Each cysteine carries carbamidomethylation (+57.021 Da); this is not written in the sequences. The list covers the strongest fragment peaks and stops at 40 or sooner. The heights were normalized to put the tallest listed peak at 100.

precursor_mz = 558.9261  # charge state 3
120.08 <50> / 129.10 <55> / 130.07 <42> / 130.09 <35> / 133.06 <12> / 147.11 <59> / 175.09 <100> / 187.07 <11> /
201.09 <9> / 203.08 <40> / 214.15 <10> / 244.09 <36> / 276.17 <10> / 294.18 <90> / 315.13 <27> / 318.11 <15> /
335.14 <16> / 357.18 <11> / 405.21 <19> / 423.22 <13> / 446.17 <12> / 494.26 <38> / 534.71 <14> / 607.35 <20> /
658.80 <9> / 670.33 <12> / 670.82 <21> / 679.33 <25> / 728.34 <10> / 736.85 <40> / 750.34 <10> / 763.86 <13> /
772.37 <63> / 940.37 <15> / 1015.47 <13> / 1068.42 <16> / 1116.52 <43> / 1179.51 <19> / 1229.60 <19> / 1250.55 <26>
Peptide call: MADQLTEEQIAEFK and a sodium ion in place of a proton (+21.982 Da), position not fixed by the fragments
Reliability: 0.90
Not ruled out: n/a
Protein match: Calmodulin isoform X2 (LOC113505800, A0A7E5WV73)
Residues: 1-14
Observed mass: 1673.756 Da
Peak labels: 175.09 is a2, 294.18 is y2, 772.37 is y13²⁺, 147.11 is y1, 129.10 is y1-H2O, 120.08 is imm(F), 1116.52 is y9, 203.08 is b2, 736.85 is y12²⁺, 494.26 is y4, 244.09 is DQ internal, 130.09 is y1-NH3, 315.13 is ADQ internal, 679.33 is y11²⁺, 670.82 is y11-NH3²⁺, 607.35 is y5, 405.21 is y3-H2O, 1229.60 is y10, 1068.42 is b9, 940.37 is b8, 318.11 is b3, 1015.47 is y8, 763.86 is y13-NH3²⁺, 423.22 is y3, 670.33 is y11-H2O²⁺, 446.17 is b4, 357.18 is DQL internal, 187.07 is AD internal, 728.34 is y12-NH3²⁺, 276.17 is y2-H2O, 201.09 is AE internal

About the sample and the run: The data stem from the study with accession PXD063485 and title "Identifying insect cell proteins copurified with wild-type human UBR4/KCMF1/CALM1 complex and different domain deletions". Sample from Trichoplusia ni. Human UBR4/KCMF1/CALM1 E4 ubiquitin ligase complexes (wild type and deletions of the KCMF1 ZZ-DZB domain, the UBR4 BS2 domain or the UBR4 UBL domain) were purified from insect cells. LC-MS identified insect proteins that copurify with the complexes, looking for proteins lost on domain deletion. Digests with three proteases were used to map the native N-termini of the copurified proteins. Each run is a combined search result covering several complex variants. Sample conditions: strain: High Five cells; material: purified recombinant human UBR4/KCMF1/CALM1 complex with copurified insect proteins; extract: HisTrap affinity and size-exclusion purification. Proteolysis: trypsin. Tandem mass spectra were obtained on Orbitrap Exploris 480 by means of HCD fragmentation.